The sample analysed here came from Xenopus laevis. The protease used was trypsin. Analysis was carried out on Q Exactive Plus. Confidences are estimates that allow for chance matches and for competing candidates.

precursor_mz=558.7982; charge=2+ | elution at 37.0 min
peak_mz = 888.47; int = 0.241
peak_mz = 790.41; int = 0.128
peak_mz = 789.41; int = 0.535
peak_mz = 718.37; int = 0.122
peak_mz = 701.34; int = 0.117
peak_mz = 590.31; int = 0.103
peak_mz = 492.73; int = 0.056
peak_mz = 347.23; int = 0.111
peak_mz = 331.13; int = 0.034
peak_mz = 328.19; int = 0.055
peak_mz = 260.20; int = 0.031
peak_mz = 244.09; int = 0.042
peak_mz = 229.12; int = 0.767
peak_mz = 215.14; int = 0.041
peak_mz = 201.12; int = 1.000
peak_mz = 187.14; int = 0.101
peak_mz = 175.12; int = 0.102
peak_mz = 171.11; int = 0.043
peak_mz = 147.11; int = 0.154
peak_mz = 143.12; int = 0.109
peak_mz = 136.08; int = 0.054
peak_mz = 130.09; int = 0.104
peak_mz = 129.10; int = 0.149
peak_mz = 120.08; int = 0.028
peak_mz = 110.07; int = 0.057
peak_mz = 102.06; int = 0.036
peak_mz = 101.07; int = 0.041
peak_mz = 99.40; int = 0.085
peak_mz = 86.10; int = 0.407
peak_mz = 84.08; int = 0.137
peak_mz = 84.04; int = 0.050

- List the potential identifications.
  DLVAQNESLK - confident

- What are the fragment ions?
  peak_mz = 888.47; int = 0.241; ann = y8
peak_mz = 790.41; int = 0.128; ann = unknown
peak_mz = 789.41; int = 0.535; ann = y7
peak_mz = 718.37; int = 0.122; ann = y6
peak_mz = 701.34; int = 0.117; ann = y6-NH3
peak_mz = 590.31; int = 0.103; ann = y5
peak_mz = 492.73; int = 0.056; ann = unknown
peak_mz = 347.23; int = 0.111; ann = y3
peak_mz = 331.13; int = 0.034; ann = unknown
peak_mz = 328.19; int = 0.055; ann = b3
peak_mz = 260.20; int = 0.031; ann = y2
peak_mz = 244.09; int = 0.042; ann = int. NE
peak_mz = 229.12; int = 0.767; ann = b2
peak_mz = 215.14; int = 0.041; ann = unknown
peak_mz = 201.12; int = 1.000; ann = a2
peak_mz = 187.14; int = 0.101; ann = unknown
peak_mz = 175.12; int = 0.102; ann = unknown
peak_mz = 171.11; int = 0.043; ann = int. VA
peak_mz = 147.11; int = 0.154; ann = y1
peak_mz = 143.12; int = 0.109; ann = int. VA-CO
peak_mz = 136.08; int = 0.054; ann = unknown
peak_mz = 130.09; int = 0.104; ann = y1-NH3
peak_mz = 129.10; int = 0.149; ann = y1-H2O
peak_mz = 120.08; int = 0.028; ann = unknown
peak_mz = 110.07; int = 0.057; ann = unknown
peak_mz = 102.06; int = 0.036; ann = immonium E
peak_mz = 101.07; int = 0.041; ann = immonium Q
peak_mz = 99.40; int = 0.085; ann = unknown
peak_mz = 86.10; int = 0.407; ann = immonium L/I
peak_mz = 84.08; int = 0.137; ann = immonium K-NH3
peak_mz = 84.04; int = 0.050; ann = immonium E-H2O

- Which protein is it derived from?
  Coiled-coil domain-containing protein 93 (ccdc93, Q6GQI5), residues 381 to 390 (not unique: other genes encoding it, 1).

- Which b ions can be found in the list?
  b2 and b3.

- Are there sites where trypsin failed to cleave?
  None present.

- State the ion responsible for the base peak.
  The signal at m/z 201.12 is annotated a2: the first 2 residues (DL), charge 1+, minus CO.